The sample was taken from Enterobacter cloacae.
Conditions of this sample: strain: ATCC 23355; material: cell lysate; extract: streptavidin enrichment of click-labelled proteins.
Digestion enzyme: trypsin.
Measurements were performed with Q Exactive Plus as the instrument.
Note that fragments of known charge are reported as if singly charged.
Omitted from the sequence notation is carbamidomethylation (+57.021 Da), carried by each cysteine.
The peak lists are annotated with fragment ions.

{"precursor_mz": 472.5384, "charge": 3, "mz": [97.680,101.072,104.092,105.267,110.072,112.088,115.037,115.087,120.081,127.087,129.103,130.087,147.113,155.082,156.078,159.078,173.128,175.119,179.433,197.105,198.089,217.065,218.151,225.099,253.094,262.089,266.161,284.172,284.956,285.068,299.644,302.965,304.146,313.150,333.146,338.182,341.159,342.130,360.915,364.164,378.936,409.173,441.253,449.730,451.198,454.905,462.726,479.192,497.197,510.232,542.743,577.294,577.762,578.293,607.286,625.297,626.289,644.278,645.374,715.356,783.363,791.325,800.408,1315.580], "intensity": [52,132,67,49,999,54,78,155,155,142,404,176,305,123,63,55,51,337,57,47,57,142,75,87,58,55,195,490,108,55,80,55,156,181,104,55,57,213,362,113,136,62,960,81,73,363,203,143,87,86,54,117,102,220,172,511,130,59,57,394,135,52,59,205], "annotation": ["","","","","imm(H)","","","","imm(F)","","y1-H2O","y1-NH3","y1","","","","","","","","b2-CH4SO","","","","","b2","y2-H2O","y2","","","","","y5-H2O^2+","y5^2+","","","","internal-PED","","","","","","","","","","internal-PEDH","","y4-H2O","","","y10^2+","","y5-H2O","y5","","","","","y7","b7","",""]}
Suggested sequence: M[Oxidation]NFSHGTPEDHK
Conf.: 0.90
Mods: oxidation on M1 | Theoretical neutral mass: 1414.5936 Da | Precursor error: -0.1 ppm | Neutral mass: 1414.593 Da | Residues whose order the peaks leave open: M1-N2, F3-H5, G6-T7, P8-D10